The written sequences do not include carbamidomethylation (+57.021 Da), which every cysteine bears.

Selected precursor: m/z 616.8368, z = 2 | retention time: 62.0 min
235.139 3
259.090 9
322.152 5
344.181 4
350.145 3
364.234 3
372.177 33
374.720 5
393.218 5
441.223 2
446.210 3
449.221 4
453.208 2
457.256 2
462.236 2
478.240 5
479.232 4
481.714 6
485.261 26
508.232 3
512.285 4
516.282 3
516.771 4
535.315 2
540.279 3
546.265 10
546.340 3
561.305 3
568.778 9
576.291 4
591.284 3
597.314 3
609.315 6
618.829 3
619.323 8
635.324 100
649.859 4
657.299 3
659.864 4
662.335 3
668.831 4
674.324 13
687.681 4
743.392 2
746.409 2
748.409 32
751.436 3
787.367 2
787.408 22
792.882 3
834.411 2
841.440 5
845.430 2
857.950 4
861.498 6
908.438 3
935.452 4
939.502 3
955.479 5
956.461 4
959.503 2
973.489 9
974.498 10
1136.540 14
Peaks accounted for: {"y(3) +EHR": 441.22, "y(5) +PP": 635.32, "y(6) +L": 748.41, "y(7) +L": 861.50, "b(2) +(+42.01)-SE": 259.09, "b(3) +L": 372.18, "b(4) +L": 485.26, "a(3)": 344.18}
Plausible peptides:
1. (+42.01)-SELLLPPEHR (near certain, 99%)
Observed mass: 1231.659 Da

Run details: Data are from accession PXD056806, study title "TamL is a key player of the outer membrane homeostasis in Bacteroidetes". Sample species: Flavobacterium johnsoniae. The sample: medium: CYE medium. The proteins had been digested by trypsin. Data acquired on timsTOF Pro.